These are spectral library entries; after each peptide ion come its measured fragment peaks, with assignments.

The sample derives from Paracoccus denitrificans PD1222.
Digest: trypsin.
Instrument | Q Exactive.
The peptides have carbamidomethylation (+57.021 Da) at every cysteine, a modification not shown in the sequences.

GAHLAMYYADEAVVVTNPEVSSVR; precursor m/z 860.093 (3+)
199.145 [14] [VV internal]
201.124 [17] [VT internal]
245.078 [14] [DE internal]
268.166 [11]
316.115 [29] [ADE internal]
341.193 [26]
366.160 [14]
450.247 [11] [b5]
547.315 [11] [y5]
581.295 [9] [b6]
611.766 [25] [b11^2]
647.286 [13] [b12^2]
731.862 [12]
732.365 [100]
744.347 [36] [b7]
773.414 [91] [y7]
784.388 [9]
857.431 [29]
887.458 [45] [y8]
907.412 [14] [b8]
957.509 [12]
978.455 [14] [b9]
988.515 [86] [y9]
1001.589 [10]
1045.508 [15]
1087.585 [60] [y10]
1092.558 [10]
1093.536 [11]
1094.483 [10]
1186.649 [66] [y11]
1187.637 [39]
1222.530 [10] [b11]
1293.555 [57] [b12]
1392.628 [26] [b13]
1463.726 [11]
How sure: 99%

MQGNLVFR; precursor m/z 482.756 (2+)
70.066 [32]
72.082 [16] [Imm-V]
84.045 [3] [Imm-Q-17]
84.081 [3]
86.097 [11] [Imm-L/I]
101.072 [4] [Imm-Q]
102.056 [2]
104.053 [100] [Imm-M]
110.072 [9]
117.037 [2]
120.081 [2] [Imm-F]
127.087 [6]
129.102 [2]
136.076 [6]
142.086 [6]
147.113 [1]
149.075 [33]
158.092 [2] [y1-17]
167.082 [1]
169.097 [3]
172.072 [1] [GN internal]
175.119 [12] [y1]
185.092 [6]
187.108 [50]
212.103 [1]
213.087 [16]
215.104 [5]
226.053 [2]
243.080 [12] [b2-17]
249.160 [2]
251.102 [3]
252.109 [3]
253.094 [2]
260.106 [12] [b2]
261.156 [4]
279.098 [2]
283.104 [4]
285.156 [5] [GNL internal]
305.161 [3] [y2-17]
317.129 [2] [b3]
322.187 [14] [y2]
368.193 [3]
376.151 [7]
384.225 [2] [GNLV internal]
396.186 [3]
398.215 [5]
404.229 [1] [y3-17]
408.229 [9]
421.256 [9] [y3]
450.234 [3]
461.242 [1]
465.238 [3]
513.241 [2]
534.340 [5] [y4]
612.312 [2]
615.797 [1]
648.383 [5] [y5]
688.378 [2] [y6-17]
705.404 [54] [y6]
724.341 [1]
741.353 [2]
816.435 [12] [y7-17]
833.465 [13] [y7]
854.438 [2]
How sure: 99%

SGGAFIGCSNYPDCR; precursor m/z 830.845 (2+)
120.081 [14] [Imm-F]
129.103 [2]
155.082 [3]
175.120 [11] [y1]
186.088 [4] [GGA internal]
202.082 [27] [b3]
219.113 [2] [AF internal]
227.399 [2]
228.099 [3]
233.165 [12]
245.126 [12] [a4]
255.110 [8] [b4-18]
273.120 [39] [b4]
304.130 [5]
335.150 [65] [y2]
335.190 [2]
341.146 [15]
341.183 [8]
357.158 [2]
375.168 [13] [NYP internal]
392.192 [25] [a5]
402.178 [17] [b5-18]
420.189 [33] [b5]
488.250 [3]
497.241 [3]
505.280 [9] [a6]
515.247 [93]
530.205 [4] [y4-17]
533.274 [7] [b6]
547.230 [45] [y4]
582.202 [3]
586.283 [23]
656.304 [3]
710.297 [12] [y5]
824.339 [4] [y6]
911.370 [16] [y7]
1071.405 [14] [y8]
1111.403 [3] [y9-17]
1128.422 [100] [y9]
1241.501 [39] [y10]
1388.580 [12] [y11]
How sure: 99%

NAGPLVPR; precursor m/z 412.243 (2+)
66.699 [4]
69.071 [4]
70.066 [20] [Imm-P]
72.082 [28] [Imm-V]
84.045 [3]
84.082 [4]
86.097 [100] [Imm-L/I]
87.056 [14] [a1]
88.040 [29]
101.071 [3]
102.056 [6]
102.092 [3]
104.053 [8]
110.072 [3]
112.087 [4] [Imm-R-17]
113.072 [6]
115.051 [3]
115.087 [3]
120.081 [16]
127.087 [7] [GP-28 internal]
129.102 [4]
136.076 [12]
141.066 [16]
147.113 [4]
152.071 [5]
155.082 [7] [GP internal]
157.134 [7]
158.093 [53] [a2]
169.061 [8] [b2-17]
173.129 [21]
174.055 [10]
175.119 [21] [y1]
183.113 [4]
183.150 [4] [PL-28 internal]
186.088 [43] [b2]
201.123 [6]
211.144 [4] [PL internal]
215.139 [13]
226.082 [5] [b3-17]
229.118 [10]
243.109 [4] [b3]
243.135 [6]
249.123 [4]
249.159 [4]
255.146 [8] [y2-17]
268.166 [4] [GPL internal]
272.172 [21] [y2]
291.192 [23] [y5^2]
300.155 [5]
321.156 [3]
338.185 [3]
360.214 [8]
371.240 [12] [y3]
395.216 [3]
451.267 [4]
476.246 [6]
484.325 [11] [y4]
546.309 [3]
580.309 [13]
581.381 [22] [y5]
622.276 [10]
638.400 [36] [y6]
709.344 [12]
719.421 [11]
How sure: 99%

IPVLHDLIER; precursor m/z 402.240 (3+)
86.097 [100] [Imm-L/I]
97.154 [4]
110.072 [10] [Imm-H]
112.088 [2] [Imm-R-17]
120.081 [5]
129.103 [3]
143.119 [3]
158.092 [9] [y1-17]
167.055 [2]
169.134 [20] [PV-28 internal]
175.119 [76] [y1]
186.124 [3]
197.129 [12] [PV internal]
225.043 [4]
228.133 [8]
232.113 [5]
239.095 [13]
246.156 [5]
251.149 [4] [LH internal]
272.135 [15]
295.103 [16]
313.113 [3]
361.184 [5]
364.546 [4] [y9^3]
366.225 [3]
367.208 [11]
368.194 [4]
384.236 [8]
385.220 [27]
391.712 [12] [y6^2]
417.248 [3] [y3]
448.254 [4] [y7^2]
625.325 [3]
645.358 [11] [y5]
689.417 [11]
782.413 [10] [y6]
895.499 [12] [y7]
1125.548 [3]
How sure: 99%

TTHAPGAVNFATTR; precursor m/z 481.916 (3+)
102.056 [5]
110.072 [16] [Imm-H]
120.081 [83] [Imm-F]
138.055 [14]
143.118 [27] [AV-28 internal]
158.092 [7] [y1-17]
167.082 [17]
171.113 [25] [AV internal]
175.119 [39] [y1]
185.092 [20] [b2-18]
201.123 [7]
209.103 [15] [HA internal]
214.119 [12] [VN internal]
219.080 [7]
229.119 [10]
233.096 [18]
234.123 [19] [NF-28 internal]
243.080 [6]
259.140 [9] [y2-17]
261.091 [12]
262.119 [10] [NF internal]
276.167 [11] [y2]
304.662 [11]
309.653 [9] [b7-18^2]
316.165 [6]
322.152 [8] [b3-18]
338.152 [13]
340.162 [26] [b3]
354.194 [10]
360.187 [6] [y3-17]
368.193 [7] [b8^2]
377.215 [82] [y3]
383.204 [8] [a4]
387.202 [6]
402.248 [8]
411.199 [60] [b4]
430.241 [7] [y4-18]
434.215 [6]
437.215 [6]
439.231 [8] [PGAVN internal]
448.252 [100] [y4]
450.252 [6]
473.283 [31]
492.222 [12]
517.274 [7] [y10^2]
565.274 [13] [b6]
584.317 [8]
595.320 [61] [y5]
602.326 [43]
605.307 [20]
608.315 [9] [a7]
618.299 [9] [b7-18]
632.327 [7]
636.310 [72] [b7]
664.343 [12]
692.336 [28] [y6-17]
701.394 [30]
709.363 [63] [y6]
720.334 [18]
735.378 [22] [b8]
745.409 [14]
791.375 [24]
849.422 [18] [b9]
862.409 [13]
How sure: 99%